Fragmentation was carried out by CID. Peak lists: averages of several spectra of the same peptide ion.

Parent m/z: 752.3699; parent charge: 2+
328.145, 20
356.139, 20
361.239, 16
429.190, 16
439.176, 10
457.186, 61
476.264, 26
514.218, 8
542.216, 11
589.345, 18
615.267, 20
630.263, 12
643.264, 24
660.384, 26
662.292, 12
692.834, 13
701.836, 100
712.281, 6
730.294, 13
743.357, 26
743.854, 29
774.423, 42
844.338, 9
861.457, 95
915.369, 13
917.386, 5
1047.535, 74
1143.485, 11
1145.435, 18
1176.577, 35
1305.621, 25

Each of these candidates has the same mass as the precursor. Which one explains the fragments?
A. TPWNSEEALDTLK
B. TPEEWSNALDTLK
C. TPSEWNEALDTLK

Choice B, TPEEWSNALDTLK.

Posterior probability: 0.99
Explained peaks: 328.145 (b3), 356.139 (int(PEE)), 361.239 (y3), 429.190 (a4), 439.176 (b4-18), 457.186 (b4), 476.264 (y4), 542.216 (int(PEEW)), 589.345 (y5), 615.267 (a5), 643.264 (b5), 660.384 (y6), 692.834 (y12-18^2), 701.836 (y12^2), 712.281 (b6-18), 730.294 (b6), 743.357 (precursor-18^2), 743.854 (precursor-17^2), 774.423 (y7), 844.338 (b7), 861.457 (y8), 915.369 (b8), 1047.535 (y9), 1143.485 (b10), 1176.577 (y10), 1305.621 (y11)